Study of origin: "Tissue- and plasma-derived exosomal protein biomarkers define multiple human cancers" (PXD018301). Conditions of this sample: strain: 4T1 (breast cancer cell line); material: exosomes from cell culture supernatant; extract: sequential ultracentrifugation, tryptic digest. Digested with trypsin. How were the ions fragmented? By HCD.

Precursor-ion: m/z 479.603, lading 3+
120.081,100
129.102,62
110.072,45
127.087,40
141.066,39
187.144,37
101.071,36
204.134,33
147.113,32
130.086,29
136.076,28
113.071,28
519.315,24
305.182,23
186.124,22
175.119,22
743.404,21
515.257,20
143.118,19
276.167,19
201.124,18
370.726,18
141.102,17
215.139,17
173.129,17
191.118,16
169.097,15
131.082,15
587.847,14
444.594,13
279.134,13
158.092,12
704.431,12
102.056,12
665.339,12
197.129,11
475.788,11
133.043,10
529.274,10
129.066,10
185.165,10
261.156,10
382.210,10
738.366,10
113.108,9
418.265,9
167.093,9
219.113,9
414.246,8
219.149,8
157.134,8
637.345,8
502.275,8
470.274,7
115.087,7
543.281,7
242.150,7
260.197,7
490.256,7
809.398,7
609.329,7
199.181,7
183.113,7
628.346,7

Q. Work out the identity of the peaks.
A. 147.113 y1, 204.134 y2, 305.182 y3, 418.265 y4, 519.315 y5, 704.431 y6, 475.788 y8 2+, 129.102 y1-H2O, 130.086 y1-NH3, 186.124 y2-H2O, 201.124 y4-NH3 2+, 587.847 y10-NH3 2+, 101.071 imm(Q), 120.081 imm(F)

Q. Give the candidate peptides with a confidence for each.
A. GGMQIFVK(cam)TLTGK (probable)

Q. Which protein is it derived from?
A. Polyubiquitin-C (UBC, P0CG48, Homo sapiens), residues 75 to 87; number of other genes with the same peptide: 4.

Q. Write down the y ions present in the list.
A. y1, y2, y3, y4, y5, y6 and y8.

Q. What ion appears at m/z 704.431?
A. m/z 704.431 is labelled y6, which refers to the last 6 residues (KTLTGK), charge 1+.

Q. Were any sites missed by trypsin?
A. None were missed.